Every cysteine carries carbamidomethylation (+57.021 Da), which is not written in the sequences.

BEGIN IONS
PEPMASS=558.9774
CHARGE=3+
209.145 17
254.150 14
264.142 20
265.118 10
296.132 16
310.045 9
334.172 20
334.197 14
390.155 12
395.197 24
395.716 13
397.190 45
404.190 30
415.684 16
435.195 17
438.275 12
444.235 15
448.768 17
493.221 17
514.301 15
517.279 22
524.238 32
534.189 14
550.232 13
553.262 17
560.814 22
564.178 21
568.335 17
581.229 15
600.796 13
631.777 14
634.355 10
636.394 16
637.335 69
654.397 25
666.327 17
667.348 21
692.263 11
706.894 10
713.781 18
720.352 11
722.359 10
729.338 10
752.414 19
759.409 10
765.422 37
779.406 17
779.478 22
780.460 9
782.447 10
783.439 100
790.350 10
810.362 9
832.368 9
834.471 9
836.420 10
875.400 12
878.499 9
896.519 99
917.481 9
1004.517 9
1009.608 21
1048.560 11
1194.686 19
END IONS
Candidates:
1. YVAFGQLIEGTHVLK [99%]
Theoretical neutral mass: 1673.9141 Da
Intensity explained: 35%
Protein: Probable inactive peptidyl-prolyl cis-trans isomerase-like 6 (Ppil6, Q9D6D8)
Location: 273-287
Taxon: Mus musculus
Observed mass: 1673.910 Da
Order not fixed by the main ion series: Y1-V2, G5-Q6, G10-K15
Peaks accounted for:
  334.172 b3
  448.768 y8^2
  560.814 y10-NH3^2
  636.394 y6-H2O
  654.397 y6
  666.327 b6
  706.894 y13^2
  765.422 y7-H2O
  779.406 b7
  783.439 y7
  878.499 y8-H2O
  896.519 y8
  1004.517 b9-NH3
  1009.608 y9
  1194.686 y11

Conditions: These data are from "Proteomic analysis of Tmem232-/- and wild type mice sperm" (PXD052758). This one is from Mus musculus. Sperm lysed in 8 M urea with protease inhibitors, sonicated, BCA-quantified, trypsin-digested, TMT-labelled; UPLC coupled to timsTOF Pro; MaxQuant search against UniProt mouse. Digested with trypsin. The peptides were measured on timsTOF Pro. The peak lists were processed by MaxQuant, which moves fragments of known charge to their 1+ m/z.